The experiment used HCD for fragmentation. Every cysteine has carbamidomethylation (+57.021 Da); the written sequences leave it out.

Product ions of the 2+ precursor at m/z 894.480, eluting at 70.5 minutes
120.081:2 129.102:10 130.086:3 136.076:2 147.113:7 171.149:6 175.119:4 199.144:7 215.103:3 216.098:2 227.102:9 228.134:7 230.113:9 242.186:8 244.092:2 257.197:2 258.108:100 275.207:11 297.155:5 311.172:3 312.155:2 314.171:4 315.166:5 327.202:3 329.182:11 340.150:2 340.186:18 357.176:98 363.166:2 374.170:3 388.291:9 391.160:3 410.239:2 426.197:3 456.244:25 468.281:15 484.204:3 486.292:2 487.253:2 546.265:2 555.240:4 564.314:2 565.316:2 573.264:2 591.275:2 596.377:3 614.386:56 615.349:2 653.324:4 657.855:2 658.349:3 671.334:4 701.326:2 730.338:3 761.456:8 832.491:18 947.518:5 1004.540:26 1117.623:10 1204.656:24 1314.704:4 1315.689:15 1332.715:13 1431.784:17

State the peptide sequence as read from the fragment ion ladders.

Neutral mass 1786.945 Da (precursor m/z 894.480, 2+).

y series, reading in from the C-terminus, initial value water plus a proton (19.018):
y1 147.113: +128.095 = K
y2 275.207: +128.094 = K
y3 388.291: +113.084 = L/I
y5 614.386: +226.095 = a mass that would fit E + P
y6 761.456: +147.070 = F
y7 832.491: +71.035 = A
y8 947.518: +115.027 = D
y9 1004.540: +57.022 = G
y10 1117.623: +113.083 = L/I
y11 1204.656: +87.033 = S
y12 1332.715: +128.059 = Q
y13 1431.784: +99.069 = V
From the end of the y ladder to the whole peptide (MH+): 356.17 = a gap, not read here

Starting from a proton (1.007), the b series reads from the N-terminus:
b2 258.108: +257.101 = a mass that would fit A + W, or C(+57.02) + P, or E + Q
b3 357.176: +99.068 = V
b4 456.244: +99.068 = V
b6 671.334: +215.090 = a mass that would fit N + T, or Q + S

That gives <257.101>VVQSLGDAF<226.095>LKK; these steps do not settle the rest. Read L as L or I.

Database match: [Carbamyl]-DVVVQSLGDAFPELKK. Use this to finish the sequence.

[Carbamyl]-DV weighs 257.101, for the gap of 257.101.
PE weighs 226.095, for the gap of 226.095.
Peptide mass: 1786.947 Da (calculated).

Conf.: 0.99
Fragment matches: {"258.108": "b2+", "357.176": "b3+", "614.386": "y5+", "1004.540": "y9+", "456.244": "b4+", "1204.656": "y11+", "340.186": "internal-PEL", "832.491": "y7+", "1431.784": "y13+", "1315.689": "y12-NH3+", "468.281": "internal-PELK", "1332.715": "y12+", "329.182": "a3+", "275.207": "y2+", "129.102": "y1-H2O+", "1117.623": "y10+", "227.102": "internal-PE", "230.113": "a2+", "388.291": "y3+", "242.186": "internal-LK", "761.456": "y6+", "199.144": "internal-VV", "147.113": "y1+", "228.134": "internal-VQ", "171.149": "internal-VV-CO", "315.166": "internal-VQS", "297.155": "internal-VQS-H2O", "947.518": "y8+", "1314.704": "y12-H2O+", "653.324": "b6-H2O+", "671.334": "b6+", "327.202": "internal-VVQ", "130.086": "y1-NH3+", "596.377": "y5-H2O+", "391.160": "internal-GDAF", "658.349": "y12-NH3++", "374.170": "internal-FPE", "216.098": "internal-QS", "657.855": "y12-H2O++", "120.081": "imm. F", "244.092": "internal-GDA", "257.197": "y2-H2O+", "487.253": "internal-FPEL"}